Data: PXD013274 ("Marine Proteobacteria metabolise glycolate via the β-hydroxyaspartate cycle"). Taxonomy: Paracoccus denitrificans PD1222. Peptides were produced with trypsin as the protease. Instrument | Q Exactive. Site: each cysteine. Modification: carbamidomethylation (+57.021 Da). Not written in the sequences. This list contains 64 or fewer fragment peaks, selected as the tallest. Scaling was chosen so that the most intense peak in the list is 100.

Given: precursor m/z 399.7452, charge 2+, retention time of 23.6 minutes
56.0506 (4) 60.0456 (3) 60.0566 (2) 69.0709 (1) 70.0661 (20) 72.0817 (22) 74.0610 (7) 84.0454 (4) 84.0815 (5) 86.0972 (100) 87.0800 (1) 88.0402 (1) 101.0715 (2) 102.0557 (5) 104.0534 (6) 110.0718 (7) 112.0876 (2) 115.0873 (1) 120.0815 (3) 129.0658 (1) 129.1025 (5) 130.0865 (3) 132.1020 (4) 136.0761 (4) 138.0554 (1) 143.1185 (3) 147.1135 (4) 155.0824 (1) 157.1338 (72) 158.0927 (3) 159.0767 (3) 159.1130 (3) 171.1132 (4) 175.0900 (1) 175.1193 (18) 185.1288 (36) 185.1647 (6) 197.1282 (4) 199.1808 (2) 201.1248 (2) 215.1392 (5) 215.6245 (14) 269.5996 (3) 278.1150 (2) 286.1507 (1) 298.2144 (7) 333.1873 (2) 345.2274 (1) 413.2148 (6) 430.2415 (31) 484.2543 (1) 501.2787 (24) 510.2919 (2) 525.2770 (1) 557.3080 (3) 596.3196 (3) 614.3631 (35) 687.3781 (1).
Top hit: AIIAPSAR 98%
Chemical formula: C35H63N11O10 | Monoisotopic mass: 797.4759 Da | Backbone bonds with an ion: 5 of 7 | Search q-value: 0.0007 | Precursor neutral mass: 797.476 Da | Residues the ladder does not order: A1-I2, S6-A7
Ion assignments:
- L/I immonium, 86.0972
- a2, 157.1338
- b2, 185.1288
- y6, 614.3631
- y4, 430.2415
- y5, 501.2787
- P immonium, 70.0661
- y1, 175.1193
- y4++, 215.6245
- b3, 298.2144
- y4-NH3, 413.2148
- y1-NH3, 158.0927
- S immonium, 60.0456
- int SA, 159.0767
- R-NH3 immonium, 112.0876
- y3, 333.1873
- y5-NH3, 484.2543